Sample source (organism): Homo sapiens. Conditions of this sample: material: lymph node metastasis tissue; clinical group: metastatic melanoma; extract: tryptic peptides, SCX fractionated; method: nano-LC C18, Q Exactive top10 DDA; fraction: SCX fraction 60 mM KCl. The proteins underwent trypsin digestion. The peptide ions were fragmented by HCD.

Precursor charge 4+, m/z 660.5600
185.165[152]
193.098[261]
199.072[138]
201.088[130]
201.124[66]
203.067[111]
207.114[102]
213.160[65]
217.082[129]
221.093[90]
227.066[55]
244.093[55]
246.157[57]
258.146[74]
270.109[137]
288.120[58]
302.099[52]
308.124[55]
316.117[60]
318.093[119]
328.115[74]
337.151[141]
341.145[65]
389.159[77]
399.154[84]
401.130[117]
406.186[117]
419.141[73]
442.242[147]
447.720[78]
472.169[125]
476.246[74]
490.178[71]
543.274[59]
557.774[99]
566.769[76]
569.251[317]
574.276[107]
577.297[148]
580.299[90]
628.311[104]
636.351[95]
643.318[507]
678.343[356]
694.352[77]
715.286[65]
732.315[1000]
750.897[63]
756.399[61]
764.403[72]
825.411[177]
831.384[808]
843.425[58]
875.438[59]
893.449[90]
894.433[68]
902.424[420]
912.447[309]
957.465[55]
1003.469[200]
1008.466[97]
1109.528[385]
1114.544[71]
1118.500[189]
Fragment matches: 246.157: y2, 406.186: y3, 569.251: y4, 732.315: y5, 831.384: y6, 902.424: y7, 1003.469: y8, 1118.500: y9, 203.067: b2, 389.159: y3-NH3, 715.286: y5-NH3, 270.109: int. DTA-H2O, 288.120: int. DTA, 316.117: int. AED
Possible sequences:
1. N(+0.98)SLYLQMNSLRAEDTAVYYC(+57.02)AR 0.55
2. NSLYLQMN(+0.98)SLRAEDTAVYYC(+57.02)AR 0.15
3. NSLYLQ(+0.98)MNSLRAEDTAVYYC(+57.02)AR 0.15
The peaks do not settle the modification site.
Neutral mass: 2638.211 Da